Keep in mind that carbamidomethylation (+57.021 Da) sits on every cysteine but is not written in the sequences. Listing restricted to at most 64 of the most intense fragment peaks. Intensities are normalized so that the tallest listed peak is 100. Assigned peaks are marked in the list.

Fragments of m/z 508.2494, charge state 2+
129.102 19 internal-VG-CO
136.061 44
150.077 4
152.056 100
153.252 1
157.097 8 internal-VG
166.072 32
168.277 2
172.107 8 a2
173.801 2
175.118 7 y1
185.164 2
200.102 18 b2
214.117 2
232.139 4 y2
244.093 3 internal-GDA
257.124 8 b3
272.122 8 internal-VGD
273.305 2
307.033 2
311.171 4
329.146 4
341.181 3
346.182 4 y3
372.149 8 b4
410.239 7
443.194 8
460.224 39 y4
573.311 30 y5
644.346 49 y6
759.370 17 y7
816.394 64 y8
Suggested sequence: [+43.0058]-GVGDAINNGR (0.85)
Modified residues: carbamylation on the N-terminus | Backbone bonds with an ion: 8 of 9 | From protein: Laminin subunit alpha-3 (LAMA3, Q16787) | Residues: 2669-2678 | Neutral mass: 1014.484 Da | Order not fixed by the main ion series: G1-V2

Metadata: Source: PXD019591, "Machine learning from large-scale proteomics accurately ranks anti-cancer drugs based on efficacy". Biological source: Homo sapiens. Experimental condition: material: cancer cell line. Protease used: trypsin. Run on Q Exactive Plus.